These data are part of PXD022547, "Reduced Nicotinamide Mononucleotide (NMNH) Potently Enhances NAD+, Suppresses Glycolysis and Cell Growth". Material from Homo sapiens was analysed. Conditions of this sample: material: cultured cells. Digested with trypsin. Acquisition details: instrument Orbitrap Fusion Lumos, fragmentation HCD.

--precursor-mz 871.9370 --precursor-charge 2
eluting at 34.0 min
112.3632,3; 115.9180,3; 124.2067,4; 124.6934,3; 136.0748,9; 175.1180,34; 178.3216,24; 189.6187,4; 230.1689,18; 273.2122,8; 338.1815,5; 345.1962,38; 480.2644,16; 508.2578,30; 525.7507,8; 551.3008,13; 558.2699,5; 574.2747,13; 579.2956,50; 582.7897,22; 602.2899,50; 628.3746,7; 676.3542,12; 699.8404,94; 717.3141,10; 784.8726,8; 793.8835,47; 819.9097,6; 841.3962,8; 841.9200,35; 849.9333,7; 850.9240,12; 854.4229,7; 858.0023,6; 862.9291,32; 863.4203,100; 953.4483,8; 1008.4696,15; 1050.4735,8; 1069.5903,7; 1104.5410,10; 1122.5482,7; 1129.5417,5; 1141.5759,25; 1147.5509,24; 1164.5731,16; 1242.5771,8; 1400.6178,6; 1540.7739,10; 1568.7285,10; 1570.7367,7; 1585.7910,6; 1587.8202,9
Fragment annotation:
175.1180 → y1
338.1815 → y2
602.2899 → y4
717.3141 → y5
1164.5731 → y9
582.7897 → y9++
699.8404 → y11++
345.1962 → b1
508.2578 → b2
579.2956 → b3
676.3542 → b4
1141.5759 → b8
784.8726 → b11++
953.4483 → y7-NH3
525.7507 → y8-NH3++
1147.5509 → y9-NH3
574.2747 → y9-NH3++
480.2644 → a2
551.3008 → a3
862.9291 → parent-H2O++
863.4203 → parent-NH3++
136.0748 → imm Y
230.1689 → cleaved tag
Peptide: (tmt)-DYAPPPRDYTYR
Confidence: 0.99
Runners-up: -
Molecular formula: C77[13C]4H116N19[15N]O23 | Calculated monoisotopic mass: 1741.8627 Da | Precursor mass error: -1.9 ppm | Matched intensity: 68% | Order taken from the database: P5-R7, Y9-T10